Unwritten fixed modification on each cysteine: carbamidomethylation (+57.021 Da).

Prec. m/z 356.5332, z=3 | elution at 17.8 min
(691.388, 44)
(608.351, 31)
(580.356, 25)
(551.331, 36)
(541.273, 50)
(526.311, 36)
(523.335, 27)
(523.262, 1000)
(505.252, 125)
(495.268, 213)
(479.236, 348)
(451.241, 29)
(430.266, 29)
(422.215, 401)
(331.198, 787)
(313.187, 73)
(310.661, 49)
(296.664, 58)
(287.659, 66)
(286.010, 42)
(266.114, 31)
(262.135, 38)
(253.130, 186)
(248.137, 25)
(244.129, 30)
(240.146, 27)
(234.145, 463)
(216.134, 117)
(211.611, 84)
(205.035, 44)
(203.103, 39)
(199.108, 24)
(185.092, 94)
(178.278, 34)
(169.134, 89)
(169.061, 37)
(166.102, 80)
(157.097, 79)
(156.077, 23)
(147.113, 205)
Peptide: EGPRTPVPSK
Match confidence: 99%
Modified residues: none; Molecular formula: C46H78N14O15; Calculated mass: 1066.5771 Da; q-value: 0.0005; Observed mass: 1066.578 Da; Stretches of unproven order: E1-T5
Marked peaks:
147.113: y1+
234.145: y2+
331.198: y3+
166.102: y3++
430.266: y4+
541.273: b5+
216.134: y2-H2O+
313.187: y3-H2O+
157.097: y3-H2O++
169.061: b2-H2O+
266.114: b3-H2O+
422.215: b4-H2O+
211.611: b4-H2O++
523.262: b5-H2O+
262.135: b5-H2O++
310.661: b6-H2O++
185.092: PS internal
199.108: TP internal
551.331: PRTPV internal

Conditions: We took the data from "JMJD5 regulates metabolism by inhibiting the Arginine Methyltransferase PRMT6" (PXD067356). The study covers Homo sapiens and Mus musculus. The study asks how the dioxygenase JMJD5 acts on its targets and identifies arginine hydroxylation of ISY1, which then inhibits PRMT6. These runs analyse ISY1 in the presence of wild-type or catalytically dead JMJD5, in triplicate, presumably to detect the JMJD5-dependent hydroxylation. Recorded for this sample: genotype: JMJD5 catalytically dead mutant. The protease used was trypsin. Acquisition: HCD on Orbitrap Fusion Lumos.